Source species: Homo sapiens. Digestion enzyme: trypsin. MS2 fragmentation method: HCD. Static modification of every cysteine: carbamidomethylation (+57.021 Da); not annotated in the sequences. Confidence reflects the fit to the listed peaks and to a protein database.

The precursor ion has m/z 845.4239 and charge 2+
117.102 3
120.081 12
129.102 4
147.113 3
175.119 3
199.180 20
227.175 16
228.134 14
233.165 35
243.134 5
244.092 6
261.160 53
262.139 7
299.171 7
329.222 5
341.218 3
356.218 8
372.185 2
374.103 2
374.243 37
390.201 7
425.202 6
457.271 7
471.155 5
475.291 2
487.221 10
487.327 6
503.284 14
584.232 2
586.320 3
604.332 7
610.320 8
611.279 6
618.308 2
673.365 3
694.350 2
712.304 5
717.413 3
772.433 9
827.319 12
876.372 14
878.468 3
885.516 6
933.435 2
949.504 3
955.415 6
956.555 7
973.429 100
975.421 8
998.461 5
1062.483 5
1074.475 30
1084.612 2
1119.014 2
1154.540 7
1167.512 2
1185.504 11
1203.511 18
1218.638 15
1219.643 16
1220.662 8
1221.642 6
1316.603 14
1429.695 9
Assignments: 120.081 imm(F); 129.102 y(1)-H2O; 147.113 y(1); 199.180 internal IL-CO; 227.175 internal IL; 233.165 a(2); 243.134 internal LE; 261.160 b(2); 262.139 y(2); 356.218 internal LLE; 374.243 b(3); 425.202 internal ETPP; 487.221 y(8)^2; 487.327 b(4); 717.413 b(6); 876.372 y(7); 955.415 y(8)-H2O; 973.429 y(8); 1074.475 y(9); 1185.504 y(10)-H2O; 1203.511 y(10); 1316.603 y(11); 1429.695 y(12)
Peptide call: FILLETPPCDLQ[Deamidated]DK [very strong]
Molecular formula: C76H120N16O25S
Theoretical neutral mass: 1688.8331 Da
Intensity explained: 64%
Backbone bonds with an ion: 8 of 13
Organism: Homo sapiens
Observed mass: 1688.833 Da